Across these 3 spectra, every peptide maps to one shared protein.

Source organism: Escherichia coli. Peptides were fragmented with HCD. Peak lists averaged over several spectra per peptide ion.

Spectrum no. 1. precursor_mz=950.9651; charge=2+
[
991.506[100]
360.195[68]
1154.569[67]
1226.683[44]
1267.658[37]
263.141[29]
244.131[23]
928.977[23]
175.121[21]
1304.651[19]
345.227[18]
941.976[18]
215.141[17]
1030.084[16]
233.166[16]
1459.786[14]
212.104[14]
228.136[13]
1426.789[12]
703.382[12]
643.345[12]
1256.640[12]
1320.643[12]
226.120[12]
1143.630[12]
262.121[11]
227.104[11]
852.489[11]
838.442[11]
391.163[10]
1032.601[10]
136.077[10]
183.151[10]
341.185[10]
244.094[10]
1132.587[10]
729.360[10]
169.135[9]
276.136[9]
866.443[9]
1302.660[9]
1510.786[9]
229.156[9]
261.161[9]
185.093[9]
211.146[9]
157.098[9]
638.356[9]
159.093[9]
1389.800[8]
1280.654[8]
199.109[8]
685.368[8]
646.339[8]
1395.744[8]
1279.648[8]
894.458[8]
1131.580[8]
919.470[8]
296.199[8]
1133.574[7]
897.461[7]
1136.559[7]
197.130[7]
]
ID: AFQDK[Carboxy]LYPFTWDAVR [0.99]
Assignments: imm Y (136.077) | imm W (159.093) | y1 (175.121) | y3 (345.227) | int(FQD) (391.163) | y5 (646.339) | b6-H2O (729.360) | y7 (894.458) | parent-H2O²⁺ (941.976) | y8 (991.506) | b9-H2O (1136.559) | b9 (1154.569) | y10 (1267.658)

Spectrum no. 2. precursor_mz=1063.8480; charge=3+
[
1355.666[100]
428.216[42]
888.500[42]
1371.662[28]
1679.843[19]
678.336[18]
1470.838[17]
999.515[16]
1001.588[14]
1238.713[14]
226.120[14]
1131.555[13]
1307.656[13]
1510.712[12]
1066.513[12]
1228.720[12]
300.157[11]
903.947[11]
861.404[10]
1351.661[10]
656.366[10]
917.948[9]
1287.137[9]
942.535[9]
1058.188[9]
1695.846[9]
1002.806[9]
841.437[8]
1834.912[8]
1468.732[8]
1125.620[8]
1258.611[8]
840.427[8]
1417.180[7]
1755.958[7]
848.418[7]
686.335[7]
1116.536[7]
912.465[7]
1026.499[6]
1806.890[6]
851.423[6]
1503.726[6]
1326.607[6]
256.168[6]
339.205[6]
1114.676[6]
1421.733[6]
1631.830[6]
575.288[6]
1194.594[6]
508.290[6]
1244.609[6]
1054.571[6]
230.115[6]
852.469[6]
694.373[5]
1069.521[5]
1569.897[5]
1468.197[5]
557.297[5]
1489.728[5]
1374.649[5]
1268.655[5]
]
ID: IAATMENAQKGEIMPNIPQMSAFWYAVR with a sodium ion in place of a proton (+21.982 Da); the site is not settled [0.99]
Assignments: int(PQ) (226.120) | b3 (256.168) | b4-H2O (339.205) | y4 (508.290) | y11²⁺ (678.336) | y5 (694.373) | y14²⁺ (840.427) | y6 (841.437) | b16²⁺ (861.404) | y7 (912.465) | b17²⁺ (917.948) | y8 (999.515) | parent-NH3³⁺ (1058.188) | y18²⁺ (1066.513) | y20²⁺ (1194.594) | y10 (1258.611) | y22²⁺ (1287.137) | y23²⁺ (1351.661) | y11 (1355.666) | y24²⁺ (1417.180) | y12 (1468.732) | b14 (1510.712) | y14 (1679.843) | a17 (1806.890) | b17 (1834.912)

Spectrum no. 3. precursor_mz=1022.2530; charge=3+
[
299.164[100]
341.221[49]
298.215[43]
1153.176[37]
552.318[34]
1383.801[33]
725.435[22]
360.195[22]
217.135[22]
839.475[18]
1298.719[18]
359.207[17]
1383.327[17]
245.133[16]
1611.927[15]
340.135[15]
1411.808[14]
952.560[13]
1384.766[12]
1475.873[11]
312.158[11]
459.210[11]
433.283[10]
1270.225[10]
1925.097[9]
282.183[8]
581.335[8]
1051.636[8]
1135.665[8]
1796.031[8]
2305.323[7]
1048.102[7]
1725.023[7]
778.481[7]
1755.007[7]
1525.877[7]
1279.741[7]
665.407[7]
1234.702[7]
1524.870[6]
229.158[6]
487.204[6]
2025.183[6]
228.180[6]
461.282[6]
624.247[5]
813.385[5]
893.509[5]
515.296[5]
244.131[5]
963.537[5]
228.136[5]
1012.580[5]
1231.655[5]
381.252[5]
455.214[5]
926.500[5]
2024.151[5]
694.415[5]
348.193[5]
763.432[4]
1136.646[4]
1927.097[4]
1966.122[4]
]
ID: NGKLIAYPIAVEALSLIYNKDLLPNPPK [0.99]
Assignments: y4²⁺ (228.136) | int(KD) (244.131) | int(PIA) (282.183) | int(LIA) (298.215) | y3 (341.221) | int(IAY) (348.193) | int(PIAV) (381.252) | int(LIAY) (461.282) | y5 (552.318) | int(PIAVEA) (581.335) | y6 (665.407) | y7 (778.481) | b8-H2O (839.475) | y8 (893.509) | b9-H2O (952.560) | y18²⁺ (1012.580) | y19²⁺ (1048.102) | y10 (1135.665) | y21²⁺ (1153.176) | y22²⁺ (1234.702) | y23²⁺ (1270.225) | y11 (1298.719) | y25²⁺ (1383.327) | y12 (1411.808) | y27²⁺ (1475.873) | y13 (1524.870) | y13 iso1 (1525.877) | y14 (1611.927) | y15 (1725.023) | y16 (1796.031) | y17 (1925.097) | y18 (2024.151) | y18 iso1 (2025.183) | y21 (2305.323)

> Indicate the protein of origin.
Maltose/maltodextrin-binding periplasmic protein (malE, P0AEX9).

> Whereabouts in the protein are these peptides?
AFQDKLYPFTWDAVR (110-124), NGKLIAYPIAVEALSLIYNKDLLPNPPK (126-153), IAATMENAQKGEIMPNIPQMSAFWYAVR (343-370).

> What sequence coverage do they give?
They cover 18% of the protein, 71 of its 396 residues.